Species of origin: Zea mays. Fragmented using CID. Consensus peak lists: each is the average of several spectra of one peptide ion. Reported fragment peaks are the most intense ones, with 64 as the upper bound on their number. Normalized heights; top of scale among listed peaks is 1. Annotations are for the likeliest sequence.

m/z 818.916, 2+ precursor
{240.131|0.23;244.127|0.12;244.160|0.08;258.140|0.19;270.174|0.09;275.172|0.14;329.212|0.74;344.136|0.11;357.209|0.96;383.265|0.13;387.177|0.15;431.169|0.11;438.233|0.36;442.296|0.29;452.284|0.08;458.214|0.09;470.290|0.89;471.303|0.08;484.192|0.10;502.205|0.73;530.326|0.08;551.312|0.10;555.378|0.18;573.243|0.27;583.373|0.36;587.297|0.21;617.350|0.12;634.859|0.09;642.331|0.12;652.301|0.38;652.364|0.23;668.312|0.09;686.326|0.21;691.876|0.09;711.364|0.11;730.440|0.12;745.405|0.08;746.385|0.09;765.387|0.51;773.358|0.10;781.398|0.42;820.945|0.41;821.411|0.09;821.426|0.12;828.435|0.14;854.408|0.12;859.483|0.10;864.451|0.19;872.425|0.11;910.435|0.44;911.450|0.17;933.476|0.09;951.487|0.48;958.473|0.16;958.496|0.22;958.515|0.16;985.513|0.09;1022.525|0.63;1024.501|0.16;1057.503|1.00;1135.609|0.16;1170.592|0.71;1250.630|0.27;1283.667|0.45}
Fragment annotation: {"244.160": "y2 +PK", "652.301": "y6", "765.387": "y7 +L", "864.451": "y8 +V", "951.487": "y9 +S", "1022.525": "y10 +A", "1135.609": "y11 +I", "1250.630": "y12 +D", "387.177": "b4", "502.205": "b5 +D", "686.326": "b7 +IA", "773.358": "b8 +S", "872.425": "b9 +V", "985.513": "b10 +L", "933.476": "y9-H2O", "958.515": "y10-CH4SO", "484.192": "b5-H2O", "668.312": "b7-H2O", "854.408": "b9-H2O", "1024.501": "b11-H2O", "240.131": "int(ASV-H2O)", "258.140": "int(ASV)", "270.174": "int(VLG)", "344.136": "int(DLD)", "357.209": "int(SVLG)", "431.169": "int(SDLD)"}
ID: ASDLDIASVLGM[Oxidation]GFPK
Confidence: 99%
Theoretical neutral mass: 1635.8178 Da | Matched intensity: 40% | Order not fixed by the main ion series: A1-L4, G11-F14, P15-K16